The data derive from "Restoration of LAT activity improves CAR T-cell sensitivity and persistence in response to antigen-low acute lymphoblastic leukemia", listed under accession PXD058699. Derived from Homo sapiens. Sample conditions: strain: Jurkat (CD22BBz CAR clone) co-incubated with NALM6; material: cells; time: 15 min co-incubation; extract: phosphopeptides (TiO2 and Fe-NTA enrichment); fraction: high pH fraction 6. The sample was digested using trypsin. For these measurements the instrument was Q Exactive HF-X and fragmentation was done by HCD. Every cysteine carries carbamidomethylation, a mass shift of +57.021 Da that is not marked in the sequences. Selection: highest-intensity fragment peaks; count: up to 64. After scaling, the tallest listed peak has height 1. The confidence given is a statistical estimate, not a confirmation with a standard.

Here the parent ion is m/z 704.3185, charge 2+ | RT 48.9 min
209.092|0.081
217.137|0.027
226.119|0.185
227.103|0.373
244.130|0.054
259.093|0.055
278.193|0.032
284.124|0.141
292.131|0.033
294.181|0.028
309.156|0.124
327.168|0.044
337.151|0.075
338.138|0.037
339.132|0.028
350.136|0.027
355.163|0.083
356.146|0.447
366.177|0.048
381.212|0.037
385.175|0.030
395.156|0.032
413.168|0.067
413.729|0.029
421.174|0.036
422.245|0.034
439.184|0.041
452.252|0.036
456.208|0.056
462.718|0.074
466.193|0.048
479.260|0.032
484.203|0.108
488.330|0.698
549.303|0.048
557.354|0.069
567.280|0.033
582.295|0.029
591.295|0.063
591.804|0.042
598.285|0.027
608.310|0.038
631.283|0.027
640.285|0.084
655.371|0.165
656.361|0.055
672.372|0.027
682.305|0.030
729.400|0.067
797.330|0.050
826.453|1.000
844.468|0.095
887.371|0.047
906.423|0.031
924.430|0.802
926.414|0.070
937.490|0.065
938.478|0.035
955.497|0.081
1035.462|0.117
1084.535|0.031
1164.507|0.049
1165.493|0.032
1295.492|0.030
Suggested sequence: AGPEEPGDS[Phospho]PPLR[Label:13C(6)] (prob. 99%)
Modifications: phosphorylation on S9 and a heavy SILAC label on R13 | Formula: C50[13C]6H89N16O24P | Calculated monoisotopic mass: 1406.6175 Da | Precursor mass error: +3.5 ppm | Matched intensity: 77% | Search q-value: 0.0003 | Protein match: Sterol regulatory element-binding protein cleavage-activating protein (SCAP, Q12770) | Protein positions: 843-855 | Residues whose order the peaks leave open: A1-G2, P6-S9, P10-R13
Labelled peaks:
209.092  internal PE-H2O
226.119  b3
227.103  internal PE
259.093  internal EE
284.124  internal GPE
327.168  a4
337.151  b4-H2O
338.138  internal PEE-H2O
355.163  b4
356.146  internal PEE
413.168  internal GPEE
413.729  y8-H3PO4^2+
456.208  a5
462.718  y8^2+
466.193  b5-H2O
484.203  b5
488.330  y4
557.354  y5-H3PO4
591.295  y11-H3PO4^2+
631.283  y11-H2O^2+
640.285  y11^2+
672.372  y6-H3PO4
729.400  y7-H3PO4
826.453  y8-H3PO4
906.423  y8-H2O
924.430  y8
955.497  y9-H3PO4
1035.462  y9-H2O
1084.535  y10-H3PO4
1164.507  y10-H2O
1165.493  y10-NH3